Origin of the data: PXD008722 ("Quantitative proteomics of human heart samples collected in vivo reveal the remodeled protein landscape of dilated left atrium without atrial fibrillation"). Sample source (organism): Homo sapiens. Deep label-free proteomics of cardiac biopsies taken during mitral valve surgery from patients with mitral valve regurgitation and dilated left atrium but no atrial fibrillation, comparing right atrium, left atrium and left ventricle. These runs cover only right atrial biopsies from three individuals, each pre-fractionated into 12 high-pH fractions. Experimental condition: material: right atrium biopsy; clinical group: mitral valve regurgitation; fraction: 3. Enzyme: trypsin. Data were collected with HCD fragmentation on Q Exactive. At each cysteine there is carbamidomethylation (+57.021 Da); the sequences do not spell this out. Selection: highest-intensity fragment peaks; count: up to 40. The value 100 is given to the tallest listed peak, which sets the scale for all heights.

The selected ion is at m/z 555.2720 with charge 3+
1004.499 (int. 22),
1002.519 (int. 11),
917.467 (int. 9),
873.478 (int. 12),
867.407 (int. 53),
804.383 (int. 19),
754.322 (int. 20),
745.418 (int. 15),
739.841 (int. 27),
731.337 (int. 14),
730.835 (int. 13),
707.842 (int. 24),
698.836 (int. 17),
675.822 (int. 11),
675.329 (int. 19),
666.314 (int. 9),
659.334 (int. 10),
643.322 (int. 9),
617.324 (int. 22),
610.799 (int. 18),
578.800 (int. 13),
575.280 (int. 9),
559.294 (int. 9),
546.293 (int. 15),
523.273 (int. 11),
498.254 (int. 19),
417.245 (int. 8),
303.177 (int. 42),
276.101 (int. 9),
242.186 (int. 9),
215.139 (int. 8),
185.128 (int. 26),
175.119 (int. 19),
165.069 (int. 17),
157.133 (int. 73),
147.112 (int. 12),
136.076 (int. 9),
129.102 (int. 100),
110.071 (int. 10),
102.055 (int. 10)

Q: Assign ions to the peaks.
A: y1 at 175.119 | y2 at 303.177 | y4 at 546.293 | y6 at 804.383 | y7 at 917.467 | y8 at 1004.499 | y9^2 at 559.294 | y11^2 at 659.334 | b2 at 276.101 | immonium E at 102.055

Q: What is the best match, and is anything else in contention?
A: M[Oxidation]QAAEISLEEKDQR (99%)
Another precursor seems to contribute: ALEEAM[Oxidation]EQKAELER (3+), giving b2 at 185.128 | y3 at 417.245 | y5 at 617.324 | y6 at 745.418 | y7 at 873.478 | y8 at 1002.519